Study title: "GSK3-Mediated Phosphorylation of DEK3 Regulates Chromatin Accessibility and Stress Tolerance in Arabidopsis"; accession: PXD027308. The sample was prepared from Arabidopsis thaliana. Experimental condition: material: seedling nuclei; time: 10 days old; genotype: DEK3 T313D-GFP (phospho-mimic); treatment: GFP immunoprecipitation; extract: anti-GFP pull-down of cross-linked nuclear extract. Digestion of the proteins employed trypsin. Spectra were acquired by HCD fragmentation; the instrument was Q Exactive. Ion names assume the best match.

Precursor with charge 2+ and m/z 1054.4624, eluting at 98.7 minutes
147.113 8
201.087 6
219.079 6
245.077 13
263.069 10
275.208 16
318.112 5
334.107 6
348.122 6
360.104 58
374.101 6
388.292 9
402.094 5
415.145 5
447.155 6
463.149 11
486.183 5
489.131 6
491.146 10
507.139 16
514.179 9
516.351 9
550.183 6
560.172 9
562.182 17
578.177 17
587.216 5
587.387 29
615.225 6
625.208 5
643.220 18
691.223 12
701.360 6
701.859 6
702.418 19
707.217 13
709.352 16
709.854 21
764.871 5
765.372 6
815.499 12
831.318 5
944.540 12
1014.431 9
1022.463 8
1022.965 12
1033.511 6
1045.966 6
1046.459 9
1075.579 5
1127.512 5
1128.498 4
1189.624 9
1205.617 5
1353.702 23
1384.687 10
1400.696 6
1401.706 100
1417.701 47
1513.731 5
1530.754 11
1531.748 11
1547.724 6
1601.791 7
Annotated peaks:
- y1, 147.113
- int. AE, 201.087
- int. M(ox)A, 219.079
- b2, 245.077
- int. DM(ox), 263.069
- y2, 275.208
- int. DM(ox)A, 334.107
- int. M(ox)AE, 348.122
- b3, 360.104
- y3, 388.292
- int. EDM(ox)A, 463.149
- b4-18, 489.131
- b4, 507.139
- b5-64, 514.179
- y4, 516.351
- a5, 550.183
- b5-18, 560.172
- b5, 578.177
- int. PDNME, 587.216
- y5, 587.387
- b6-64, 643.220
- y12^2, 701.360
- y12^2 M+1, 701.859
- y6, 702.418
- b6, 707.217
- y7, 815.499
- y8, 944.540
- parent-64^2, 1022.463
- parent-64^2 M+1, 1022.965
- y9, 1075.579
- y10, 1189.624
- y12-17, 1384.687
- y12, 1401.706
- y13-17, 1513.731
- y13, 1530.754
- y13 M+1, 1531.748
- y14, 1601.791
Best hit: DEDM(ox)AEPDNMEIDAQIKK [99%]
Molecular formula: C85H138N22O36S2
Theoretical neutral mass: 2106.9086 Da
Explained intensity: 67%
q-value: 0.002
Precursor neutral mass: 2106.910 Da
Residues whose order the peaks leave open: D1-E2, P7-D8